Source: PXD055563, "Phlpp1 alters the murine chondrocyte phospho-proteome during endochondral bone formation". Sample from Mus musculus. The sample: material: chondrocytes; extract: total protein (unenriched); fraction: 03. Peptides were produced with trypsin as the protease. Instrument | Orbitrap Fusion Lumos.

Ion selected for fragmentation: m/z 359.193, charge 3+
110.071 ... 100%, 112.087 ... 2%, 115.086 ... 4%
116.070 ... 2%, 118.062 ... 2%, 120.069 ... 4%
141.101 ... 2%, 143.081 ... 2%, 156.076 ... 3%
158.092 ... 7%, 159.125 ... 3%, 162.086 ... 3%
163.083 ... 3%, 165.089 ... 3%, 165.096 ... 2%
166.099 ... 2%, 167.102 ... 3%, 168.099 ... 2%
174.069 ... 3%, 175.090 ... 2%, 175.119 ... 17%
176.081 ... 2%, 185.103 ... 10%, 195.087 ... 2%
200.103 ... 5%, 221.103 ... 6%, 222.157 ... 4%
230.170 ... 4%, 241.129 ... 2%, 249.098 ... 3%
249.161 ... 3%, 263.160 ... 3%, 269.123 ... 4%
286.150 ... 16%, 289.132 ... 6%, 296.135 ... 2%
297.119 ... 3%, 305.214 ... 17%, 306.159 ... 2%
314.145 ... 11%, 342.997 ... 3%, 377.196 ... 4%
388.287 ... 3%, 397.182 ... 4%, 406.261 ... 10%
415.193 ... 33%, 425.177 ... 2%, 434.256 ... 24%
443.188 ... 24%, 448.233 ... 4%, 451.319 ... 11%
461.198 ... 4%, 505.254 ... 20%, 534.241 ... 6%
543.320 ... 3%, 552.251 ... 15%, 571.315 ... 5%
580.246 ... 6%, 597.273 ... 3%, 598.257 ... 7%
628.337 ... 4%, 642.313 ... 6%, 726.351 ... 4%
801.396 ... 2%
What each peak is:
  110.071 imm H
  112.087 imm R-NH3
  115.086 internal AA-CO
  143.081 internal AA
  158.092 y1-NH3
  175.119 y1
  195.087 internal HG
  200.103 internal GAA
  289.132 y2-NH3
  305.214 intact tag
  306.159 y2
  377.196 y3
  406.261 a1
  434.256 b1
  448.233 y4
  505.254 y5
  543.320 a2
  571.315 b2
  628.337 b3
  642.313 y6
First choice: [TMTpro]-EHGAAMR - 0.99
Modified residues: a TMTpro tag on the N-terminus; Elemental formula: C38[13C]7H75N13[15N]2O13S; Share of listed intensity explained: 50%; Backbone bonds with an ion: 6 of 6; Protein match: COX assembly mitochondrial protein 2 homolog (Cmc2, Q8K199); Protein's organism: Mus musculus; Observed mass: 1074.557 Da; Stretches of unproven order: none